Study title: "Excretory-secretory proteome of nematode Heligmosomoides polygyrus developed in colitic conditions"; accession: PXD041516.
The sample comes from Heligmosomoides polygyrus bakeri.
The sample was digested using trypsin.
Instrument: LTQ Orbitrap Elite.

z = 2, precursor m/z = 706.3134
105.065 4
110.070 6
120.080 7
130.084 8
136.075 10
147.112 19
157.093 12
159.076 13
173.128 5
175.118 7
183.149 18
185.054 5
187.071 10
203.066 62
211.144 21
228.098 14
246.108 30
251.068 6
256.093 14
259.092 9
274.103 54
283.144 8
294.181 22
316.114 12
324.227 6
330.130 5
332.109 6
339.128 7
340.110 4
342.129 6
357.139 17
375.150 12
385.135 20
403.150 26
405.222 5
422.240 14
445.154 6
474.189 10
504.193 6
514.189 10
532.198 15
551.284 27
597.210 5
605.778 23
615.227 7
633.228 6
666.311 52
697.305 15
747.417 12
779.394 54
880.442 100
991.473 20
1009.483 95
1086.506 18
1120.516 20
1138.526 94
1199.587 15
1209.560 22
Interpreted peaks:
mz,ion
147.112,y(1)+
294.181,y(2)+
422.240,y(3)+
551.284,y(4)+
666.311,y(5)+
779.394,y(6)+
880.442,y(7)+
1009.483,y(8)+
1138.526,y(9)+
1209.560,y(10)+
203.066,b(2)+
274.103,b(3)+
403.150,b(4)+
991.473,y(8)-H2O+
1120.516,y(9)-H2O+
185.054,b(2)-H2O+
256.093,b(3)-H2O+
385.135,b(4)-H2O+
615.227,b(6)-H2O+
246.108,a(3)+
375.150,a(4)+
697.305,prec-H2O++
159.076,internal-N(deam)A-CO
187.071,internal-N(deam)A
259.092,internal-EE
316.114,internal-N(deam)AE
330.130,internal-AEE
445.154,internal-N(deam)AEE
120.080,Imm-F
Candidate: SN(deam)AEETLDEQFK (confidence 0.95)
Chemical formula: C59H90N14O26
Theoretical neutral mass: 1410.6151 Da
Cleavages seen: 10 of 11
Precursor neutral mass: 1410.612 Da